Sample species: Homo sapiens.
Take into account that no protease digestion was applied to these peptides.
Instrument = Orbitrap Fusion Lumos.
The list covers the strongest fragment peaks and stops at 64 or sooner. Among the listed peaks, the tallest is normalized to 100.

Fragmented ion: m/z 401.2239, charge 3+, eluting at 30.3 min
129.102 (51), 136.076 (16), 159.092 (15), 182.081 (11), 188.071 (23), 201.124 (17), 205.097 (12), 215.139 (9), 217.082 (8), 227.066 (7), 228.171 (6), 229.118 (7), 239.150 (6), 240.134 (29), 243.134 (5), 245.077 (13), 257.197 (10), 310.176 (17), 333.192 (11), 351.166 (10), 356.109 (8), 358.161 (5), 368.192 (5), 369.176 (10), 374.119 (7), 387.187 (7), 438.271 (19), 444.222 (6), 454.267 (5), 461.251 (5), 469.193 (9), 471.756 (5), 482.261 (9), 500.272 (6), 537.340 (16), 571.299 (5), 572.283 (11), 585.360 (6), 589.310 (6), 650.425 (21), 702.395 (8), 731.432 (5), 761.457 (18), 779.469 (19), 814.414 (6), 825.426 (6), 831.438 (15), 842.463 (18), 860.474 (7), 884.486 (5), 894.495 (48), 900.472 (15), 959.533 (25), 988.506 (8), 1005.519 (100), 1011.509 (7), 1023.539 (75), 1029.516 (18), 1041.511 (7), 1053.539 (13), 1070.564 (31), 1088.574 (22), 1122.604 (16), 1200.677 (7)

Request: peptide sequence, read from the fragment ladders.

The precursor at m/z 401.2239 with charge 3+ has a neutral mass of 1200.650 Da.

y ions read from the C-terminal end; the starting point is water plus a proton (19.018):
y1 205.097: +186.079 = W
y2 333.192: +128.095 = K
y3 461.251: +128.059 = Q
y4 589.310: +128.059 = Q
y5 702.395: +113.085 = L/I
y6 831.438: +129.043 = E
y7 959.533: +128.095 = K
y8 1088.574: +129.041 = E
Going from the last y ion to the whole peptide (MH+): 113.08 = L/I

The b ladder begins at 1.007 (a proton) and is read from the N-terminus:
b2 243.134: +242.127 = perhaps E + L/I, or K + N (order unknown)
b4 500.272: +257.138 = perhaps E + K, or R + T (order unknown)

The sequence assigned to this spectrum is IEKEIQQKW, and its computed mass is 1200.650 Da. The steps do not tell L from I, so the letters chosen there are not shown by the ladders.

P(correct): 0.99
Identified fragments: y_8-H2O = 1070.564; y_7 = 959.533; y_8 = 1088.574; y_6 = 831.438; W immonium = 159.092; y_1 = 205.097; y_2 = 333.192; y_4-NH3 = 572.283; internal EKE-H2O = 369.176; b_4-H2O = 482.261; a_2 = 215.139; y_5 = 702.395; internal EKE = 387.187; y_6-NH3 = 814.414; y_3-NH3 = 444.222; b_4 = 500.272; y_4 = 589.310; b_2 = 243.134; y_3 = 461.251; y_4-H2O = 571.299; y_7-NH3^2 = 471.756